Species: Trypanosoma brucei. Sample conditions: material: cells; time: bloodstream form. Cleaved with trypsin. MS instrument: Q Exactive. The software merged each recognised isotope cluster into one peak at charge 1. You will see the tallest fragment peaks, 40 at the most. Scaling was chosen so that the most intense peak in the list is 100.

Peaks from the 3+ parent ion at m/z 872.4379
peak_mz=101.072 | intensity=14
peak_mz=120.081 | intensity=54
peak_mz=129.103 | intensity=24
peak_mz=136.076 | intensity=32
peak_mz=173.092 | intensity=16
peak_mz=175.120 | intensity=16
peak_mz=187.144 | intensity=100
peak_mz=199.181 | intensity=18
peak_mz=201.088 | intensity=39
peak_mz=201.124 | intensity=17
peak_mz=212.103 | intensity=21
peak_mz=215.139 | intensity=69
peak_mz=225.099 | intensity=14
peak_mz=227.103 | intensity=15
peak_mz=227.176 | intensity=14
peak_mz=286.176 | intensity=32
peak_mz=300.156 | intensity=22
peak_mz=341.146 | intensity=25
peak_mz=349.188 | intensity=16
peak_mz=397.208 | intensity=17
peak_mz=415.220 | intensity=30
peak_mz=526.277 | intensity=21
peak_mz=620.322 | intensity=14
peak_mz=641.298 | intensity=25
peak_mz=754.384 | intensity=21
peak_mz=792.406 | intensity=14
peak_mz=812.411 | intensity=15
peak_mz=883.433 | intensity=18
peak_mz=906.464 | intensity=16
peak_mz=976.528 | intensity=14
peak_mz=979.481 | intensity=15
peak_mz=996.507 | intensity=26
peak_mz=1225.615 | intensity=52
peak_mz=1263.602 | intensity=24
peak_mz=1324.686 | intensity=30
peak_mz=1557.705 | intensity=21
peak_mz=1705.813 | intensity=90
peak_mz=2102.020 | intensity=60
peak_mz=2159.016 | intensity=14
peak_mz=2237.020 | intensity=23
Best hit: TLAEVSGFNGTDVVTQLEIDHNAGK, probability 99%
Modified residues: none
Molecular formula: C112H179N31O41
Theoretical neutral mass: 2614.2875 Da
Explained intensity: 63%
Bonds covered: 12 of 24
Marked peaks: 187.144 -> a2, 215.139 -> b2, 2102.020 -> y20, 120.081 -> F immonium, 1225.615 -> y11, 201.088 -> internal-AE, 286.176 -> b3, 1324.686 -> y12, 415.220 -> b4, 996.507 -> y9, 641.298 -> y6, 129.103 -> y1-H2O, 300.156 -> internal-AEV, 754.384 -> y7, 526.277 -> y5, 883.433 -> y8, 201.124 -> internal-VT, 397.208 -> b4-H2O, 173.092 -> internal-AE-CO, 979.481 -> y18(2+), 101.072 -> Q immonium